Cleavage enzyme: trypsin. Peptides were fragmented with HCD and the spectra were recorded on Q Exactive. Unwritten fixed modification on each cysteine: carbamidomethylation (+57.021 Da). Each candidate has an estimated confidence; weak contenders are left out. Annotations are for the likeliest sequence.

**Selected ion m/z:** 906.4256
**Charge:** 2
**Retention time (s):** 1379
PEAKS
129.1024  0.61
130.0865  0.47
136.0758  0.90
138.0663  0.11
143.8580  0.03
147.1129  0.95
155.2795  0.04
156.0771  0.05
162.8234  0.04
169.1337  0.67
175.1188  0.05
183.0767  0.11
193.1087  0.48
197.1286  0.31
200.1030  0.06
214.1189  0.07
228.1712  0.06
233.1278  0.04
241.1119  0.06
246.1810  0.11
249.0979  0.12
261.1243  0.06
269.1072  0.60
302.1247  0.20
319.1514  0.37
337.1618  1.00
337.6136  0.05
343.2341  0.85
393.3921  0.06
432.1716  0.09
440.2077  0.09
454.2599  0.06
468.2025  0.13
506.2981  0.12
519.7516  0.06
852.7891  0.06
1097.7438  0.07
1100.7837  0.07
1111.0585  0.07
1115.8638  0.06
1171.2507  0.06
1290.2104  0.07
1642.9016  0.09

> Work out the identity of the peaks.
[(147.1129, "y1 +K"), (246.1810, "y2 +V"), (343.2341, "y3 +P"), (506.2981, "y4 +Y"), (200.1030, "b2 +AQ"), (337.1618, "b3 +H"), (468.2025, "b4 +M"), (129.1024, "y1-H2O"), (130.0865, "y1-NH3"), (228.1712, "y2-H2O"), (183.0767, "b2-NH3"), (319.1514, "b3-H2O"), (440.2077, "a4"), (169.1337, "internal PV-CO"), (197.1286, "internal PV"), (214.1189, "internal VN"), (233.1278, "internal YP-CO"), (241.1119, "internal HM-CO"), (261.1243, "internal YP"), (269.1072, "internal HM"), (432.1716, "internal HMY"), (136.0758, "immonium Y")]

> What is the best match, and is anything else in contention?
AQHMYADVNFEYPVK [confident]

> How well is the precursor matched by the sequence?
m/z (calc) = 906.4247; error = +1.0 ppm.

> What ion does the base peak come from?
The peak at m/z 337.1618 is the ion b3, which here means the first 3 residues (AQH), charge 1+.